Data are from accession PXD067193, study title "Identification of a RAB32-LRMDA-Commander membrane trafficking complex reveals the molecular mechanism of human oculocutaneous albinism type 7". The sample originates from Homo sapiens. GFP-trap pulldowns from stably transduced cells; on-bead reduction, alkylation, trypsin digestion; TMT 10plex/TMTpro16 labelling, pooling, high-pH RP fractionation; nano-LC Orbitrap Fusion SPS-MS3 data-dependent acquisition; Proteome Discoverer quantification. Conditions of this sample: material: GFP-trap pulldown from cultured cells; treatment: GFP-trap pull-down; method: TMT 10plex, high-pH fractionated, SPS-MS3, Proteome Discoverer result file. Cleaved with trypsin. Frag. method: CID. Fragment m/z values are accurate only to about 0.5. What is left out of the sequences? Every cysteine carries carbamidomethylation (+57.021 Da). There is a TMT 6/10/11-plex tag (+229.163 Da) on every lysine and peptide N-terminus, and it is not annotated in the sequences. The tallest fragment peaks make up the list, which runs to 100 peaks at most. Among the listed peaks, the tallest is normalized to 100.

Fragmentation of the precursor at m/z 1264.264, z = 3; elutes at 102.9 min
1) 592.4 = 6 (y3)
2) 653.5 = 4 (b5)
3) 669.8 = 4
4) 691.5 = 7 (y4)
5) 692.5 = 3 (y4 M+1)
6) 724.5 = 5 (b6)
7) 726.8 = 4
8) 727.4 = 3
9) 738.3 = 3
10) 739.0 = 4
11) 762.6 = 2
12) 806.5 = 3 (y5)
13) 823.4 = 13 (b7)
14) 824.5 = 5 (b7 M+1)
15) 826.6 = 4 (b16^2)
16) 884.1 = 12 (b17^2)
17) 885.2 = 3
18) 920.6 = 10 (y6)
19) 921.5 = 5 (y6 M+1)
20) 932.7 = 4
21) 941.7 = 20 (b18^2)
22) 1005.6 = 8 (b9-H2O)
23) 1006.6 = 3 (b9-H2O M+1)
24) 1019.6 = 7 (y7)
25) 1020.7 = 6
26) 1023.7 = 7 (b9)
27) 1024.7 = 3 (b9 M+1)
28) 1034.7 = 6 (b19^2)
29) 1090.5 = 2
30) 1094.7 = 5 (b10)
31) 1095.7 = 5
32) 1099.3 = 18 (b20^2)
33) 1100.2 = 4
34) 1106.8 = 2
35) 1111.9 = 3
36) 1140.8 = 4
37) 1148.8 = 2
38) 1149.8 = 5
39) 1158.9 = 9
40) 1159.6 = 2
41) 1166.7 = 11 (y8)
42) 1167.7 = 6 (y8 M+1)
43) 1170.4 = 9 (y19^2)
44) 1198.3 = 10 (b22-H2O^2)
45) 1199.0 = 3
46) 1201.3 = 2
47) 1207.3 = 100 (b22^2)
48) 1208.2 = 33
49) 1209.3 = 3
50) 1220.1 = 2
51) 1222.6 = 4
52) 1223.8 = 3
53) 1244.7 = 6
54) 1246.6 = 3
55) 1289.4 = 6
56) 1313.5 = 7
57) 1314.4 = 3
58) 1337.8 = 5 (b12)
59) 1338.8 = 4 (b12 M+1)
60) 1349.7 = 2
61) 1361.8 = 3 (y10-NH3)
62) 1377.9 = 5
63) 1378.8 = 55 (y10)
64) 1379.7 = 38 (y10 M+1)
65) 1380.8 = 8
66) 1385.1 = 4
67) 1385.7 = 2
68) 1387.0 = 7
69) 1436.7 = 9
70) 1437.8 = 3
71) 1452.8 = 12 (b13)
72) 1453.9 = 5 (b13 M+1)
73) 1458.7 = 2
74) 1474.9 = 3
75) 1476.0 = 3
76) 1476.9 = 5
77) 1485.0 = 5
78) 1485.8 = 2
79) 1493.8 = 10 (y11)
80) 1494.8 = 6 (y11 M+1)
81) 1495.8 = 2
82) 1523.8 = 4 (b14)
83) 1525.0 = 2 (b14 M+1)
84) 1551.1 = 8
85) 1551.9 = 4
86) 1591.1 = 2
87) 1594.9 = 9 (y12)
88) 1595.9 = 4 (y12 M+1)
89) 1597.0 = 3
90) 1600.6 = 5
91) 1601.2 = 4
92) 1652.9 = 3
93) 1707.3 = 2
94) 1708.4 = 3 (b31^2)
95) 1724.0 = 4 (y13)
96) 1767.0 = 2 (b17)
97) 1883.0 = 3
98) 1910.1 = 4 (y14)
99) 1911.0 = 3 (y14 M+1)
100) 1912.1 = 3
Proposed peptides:
- ASAGHAVSIAQDDAGADDWETDPDFVNDVSEK - very high
Modifications: only the fixed ones
Formula: C156[13C]8H246N40[15N]2O61
Monoisotopic mass: 3789.7648 Da
Cleavages seen: 22 of 31
Protein: Src substrate cortactin (CTTN, Q14247)
Protein positions: 4-35
Protein's organism: Homo sapiens